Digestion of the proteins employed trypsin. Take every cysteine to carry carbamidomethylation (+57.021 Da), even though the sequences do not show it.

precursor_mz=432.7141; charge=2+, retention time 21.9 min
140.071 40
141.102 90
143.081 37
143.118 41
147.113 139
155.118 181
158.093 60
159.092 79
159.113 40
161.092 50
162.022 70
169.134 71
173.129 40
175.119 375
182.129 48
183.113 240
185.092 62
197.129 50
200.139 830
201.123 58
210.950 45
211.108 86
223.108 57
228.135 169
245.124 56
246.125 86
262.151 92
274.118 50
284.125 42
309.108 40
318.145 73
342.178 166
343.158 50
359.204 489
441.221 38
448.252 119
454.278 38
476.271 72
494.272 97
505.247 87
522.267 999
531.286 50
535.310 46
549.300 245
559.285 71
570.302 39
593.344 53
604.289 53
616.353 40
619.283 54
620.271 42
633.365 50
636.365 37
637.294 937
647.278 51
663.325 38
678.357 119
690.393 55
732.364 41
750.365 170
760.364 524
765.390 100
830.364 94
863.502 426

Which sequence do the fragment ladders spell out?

At charge 2+, a precursor m/z of 432.7141 gives a neutral mass of 863.414 Da.

y series from the C-terminal end, starting value H2O + H+ (19.018):
y1 175.119: +156.101 = R
y2 262.151: +87.032 = S
y3 359.204: +97.053 = P
y4 522.267: +163.063 = Y
y5 637.294: +115.027 = D
Interval from the last y ion to the full peptide (MH+): 227.13 = a gap that could be A + R, or L/I + N, or Q + V

b ions in order from the N-terminus, measured from a proton (1.007):
b2 228.135: +227.128 = a gap that could be A + R, or L/I + N, or Q + V
b3 343.158: +115.023 = D

What the steps support is <gap 227.128>DYPSR; they leave the rest open.

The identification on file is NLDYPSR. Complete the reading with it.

227.128: NL, 227.127 by calculation
Peptide mass: 863.414 Da (calculated).

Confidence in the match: confident
Explained peaks: y1-17 at 158.093; y1 at 175.119; int. PS at 185.092; a2 at 200.139; b2-17 at 211.108; b2 at 228.135; y2-17 at 245.124; y2 at 262.151; y3-17 at 342.178; b3 at 343.158; y3 at 359.204; y4 at 522.267; y5-18 at 619.283; y5-17 at 620.271; y5 at 637.294; y6-18 at 732.364